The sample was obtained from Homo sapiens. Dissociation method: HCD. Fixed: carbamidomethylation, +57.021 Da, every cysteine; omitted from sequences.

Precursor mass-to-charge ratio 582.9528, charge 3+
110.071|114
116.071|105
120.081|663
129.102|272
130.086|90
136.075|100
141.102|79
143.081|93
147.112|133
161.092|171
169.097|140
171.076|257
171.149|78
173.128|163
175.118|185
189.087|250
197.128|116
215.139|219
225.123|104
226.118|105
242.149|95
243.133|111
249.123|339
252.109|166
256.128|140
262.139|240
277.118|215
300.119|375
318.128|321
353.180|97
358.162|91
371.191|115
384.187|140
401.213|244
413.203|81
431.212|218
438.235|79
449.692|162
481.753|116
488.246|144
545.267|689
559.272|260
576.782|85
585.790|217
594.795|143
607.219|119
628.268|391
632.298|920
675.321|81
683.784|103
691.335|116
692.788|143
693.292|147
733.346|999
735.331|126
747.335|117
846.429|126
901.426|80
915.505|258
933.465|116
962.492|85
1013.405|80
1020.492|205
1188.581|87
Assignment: STELQPASSLTSGSPER
ID confidence: 0.99
Modified residues: none; Calculated mass: 1745.8432 Da; Precursor error: -3.8 ppm; Cleavages seen: 13 of 16; Protein's organism: Homo sapiens; Stretches of unproven order: S1-T2, P6-A7, P15-E16
Annotated peaks:
ion	m/z
y(1)	175.118
y(3)	401.213
y(4)	488.246
y(5)	545.267
y(6)	632.298
y(7)	733.346
y(8)	846.429
y(9)	933.465
y(10)	1020.492
y(12)	1188.581
y(12)++	594.795
b(2)	189.087
b(3)	318.128
b(4)	431.212
b(5)	559.272
b(9)	901.426
y(3)-NH3	384.187
y(12)-H2O++	585.790
b(2)-H2O	171.076
b(3)-H2O	300.119
b(4)-H2O	413.203
a(2)	161.092
PA-CO internal	141.102
PA internal	169.097
LT-H2O internal	197.128
LT internal	215.139
EL-H2O internal	225.123
QP internal	226.118
LQ internal	242.149
EL internal	243.133
PAS internal	256.128
ELQ-H2O internal	353.180
ELQ internal	371.191